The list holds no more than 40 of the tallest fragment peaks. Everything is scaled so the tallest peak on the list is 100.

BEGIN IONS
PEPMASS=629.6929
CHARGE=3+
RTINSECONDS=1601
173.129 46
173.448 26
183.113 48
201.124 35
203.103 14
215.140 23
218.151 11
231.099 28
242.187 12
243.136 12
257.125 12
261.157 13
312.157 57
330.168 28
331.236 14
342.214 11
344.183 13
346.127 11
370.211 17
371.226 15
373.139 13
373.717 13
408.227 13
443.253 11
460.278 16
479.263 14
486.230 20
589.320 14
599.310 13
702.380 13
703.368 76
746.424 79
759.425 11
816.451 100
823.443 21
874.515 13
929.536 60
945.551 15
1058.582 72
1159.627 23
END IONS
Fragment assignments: 261.157: y3 +GGK, 408.227: y4 +F, 479.263: y5 +A, 746.424: y8 +PAV, 373.717: y8²⁺, 874.515: y9 +K, 945.551: y10 +A, 702.380: y14²⁺, 823.443: y16²⁺ +EL, 242.187: b2 +LK, 371.226: b3 +E, 344.183: int ELT, 346.127: int TED
Proposed peptide: LKELTEDLAKPAVAFGGK 0.50; LKELTEDIAKPAVAFGGK 0.50
Likely co-fragmented peptide: VTEIINEELAK, 2+, precursor 629.85. Ions: 201.124: b2, 218.151: y2, 330.168: b3, 331.236: y3, 443.253: b4, 460.278: y4, 589.320: y5, 703.368: y6, 816.451: y7, 929.536: y8, 1058.582: y9, 1159.627: y10

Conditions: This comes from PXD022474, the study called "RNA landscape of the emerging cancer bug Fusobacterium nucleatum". The sample was sourced from Fusobacterium nucleatum subsp. nucleatum ATCC 23726. The sample: strain: ATCC 23726. Proteolysis was carried out with trypsin. Which instrument and fragmentation? Orbitrap Fusion and HCD.